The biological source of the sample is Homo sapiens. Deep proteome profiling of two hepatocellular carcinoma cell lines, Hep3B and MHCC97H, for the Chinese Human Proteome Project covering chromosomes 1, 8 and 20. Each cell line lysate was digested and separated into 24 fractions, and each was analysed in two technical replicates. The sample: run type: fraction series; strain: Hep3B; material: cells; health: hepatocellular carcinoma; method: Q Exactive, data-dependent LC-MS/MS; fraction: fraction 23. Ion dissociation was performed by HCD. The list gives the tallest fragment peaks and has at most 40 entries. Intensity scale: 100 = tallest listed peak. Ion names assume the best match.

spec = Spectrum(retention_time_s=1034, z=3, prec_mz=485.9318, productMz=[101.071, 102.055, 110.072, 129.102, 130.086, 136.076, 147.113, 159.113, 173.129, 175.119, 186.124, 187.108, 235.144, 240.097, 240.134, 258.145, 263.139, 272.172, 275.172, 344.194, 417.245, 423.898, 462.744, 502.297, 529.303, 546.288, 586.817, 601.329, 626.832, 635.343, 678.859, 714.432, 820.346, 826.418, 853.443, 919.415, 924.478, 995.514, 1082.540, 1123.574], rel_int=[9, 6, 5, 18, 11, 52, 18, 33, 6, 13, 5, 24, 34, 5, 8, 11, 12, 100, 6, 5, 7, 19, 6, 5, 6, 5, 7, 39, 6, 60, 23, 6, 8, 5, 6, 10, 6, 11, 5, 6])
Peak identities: y1+ +K (147.113) | y2+ +Q (275.172) | y4+ +AA (417.245) | y5+ +E (546.288) | y9++ (529.303) | y10++ +D (586.817) | y11++ +P (635.343) | y11+++ (423.898) | y12++ +S (678.859) | b2+ +VS (187.108) | y1-H2O+ (129.102) | y1-NH3+ (130.086) | y2-NH3+ (258.145) | y11-NH3++ (626.832) | a2+ (159.113) | imm(Q) (101.071) | imm(E) (102.055)
Proposed peptide: VSPDRLELEAAQK
Probability correct: 99%
Alternative assignments: none close
PTMs: none; Calculated monoisotopic mass: 1454.7729 Da; Precursor error: +0.5 ppm; Explained intensity: 43%; Bond coverage: 8 of 12; Protein match: Importin subunit beta-1 (KPNB1, Q14974); Location: 11-23